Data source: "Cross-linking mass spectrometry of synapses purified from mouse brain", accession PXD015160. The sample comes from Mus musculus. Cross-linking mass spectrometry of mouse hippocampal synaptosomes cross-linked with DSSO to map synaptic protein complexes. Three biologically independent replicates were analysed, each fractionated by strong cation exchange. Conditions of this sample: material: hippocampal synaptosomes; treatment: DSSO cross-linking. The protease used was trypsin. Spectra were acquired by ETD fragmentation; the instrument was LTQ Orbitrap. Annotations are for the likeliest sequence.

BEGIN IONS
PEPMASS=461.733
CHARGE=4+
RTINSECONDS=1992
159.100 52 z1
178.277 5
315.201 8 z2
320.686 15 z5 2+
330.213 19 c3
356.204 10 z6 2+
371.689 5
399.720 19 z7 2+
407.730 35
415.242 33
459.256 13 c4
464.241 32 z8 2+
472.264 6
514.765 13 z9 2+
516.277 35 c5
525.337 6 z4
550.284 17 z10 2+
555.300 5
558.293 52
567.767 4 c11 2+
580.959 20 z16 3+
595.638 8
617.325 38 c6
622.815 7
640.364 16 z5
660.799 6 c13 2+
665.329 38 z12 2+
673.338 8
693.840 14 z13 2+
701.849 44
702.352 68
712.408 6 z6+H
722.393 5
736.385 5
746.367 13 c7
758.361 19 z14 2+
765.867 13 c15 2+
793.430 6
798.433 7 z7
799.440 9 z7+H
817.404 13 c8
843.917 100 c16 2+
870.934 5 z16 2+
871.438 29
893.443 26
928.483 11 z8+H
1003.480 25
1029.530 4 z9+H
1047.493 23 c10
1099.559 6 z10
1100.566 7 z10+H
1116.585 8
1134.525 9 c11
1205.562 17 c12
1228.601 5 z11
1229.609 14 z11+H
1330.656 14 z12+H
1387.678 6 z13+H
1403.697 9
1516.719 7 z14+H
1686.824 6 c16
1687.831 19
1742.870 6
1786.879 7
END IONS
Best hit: SKPEGTEATESADLPRR (0.99)
Chemical formula: C75H126N24O30
Monoisotopic mass: 1842.9072 Da
Intensity explained: 62%
Bond coverage: 14 of 16
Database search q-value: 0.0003
From protein: Voltage-dependent N-type calcium channel subunit alpha-1B (Cacna1b, O55017)
Protein positions: 834-850
Protein's organism: Mus musculus
Order not shown by the fragments: K2-P3, L14-P15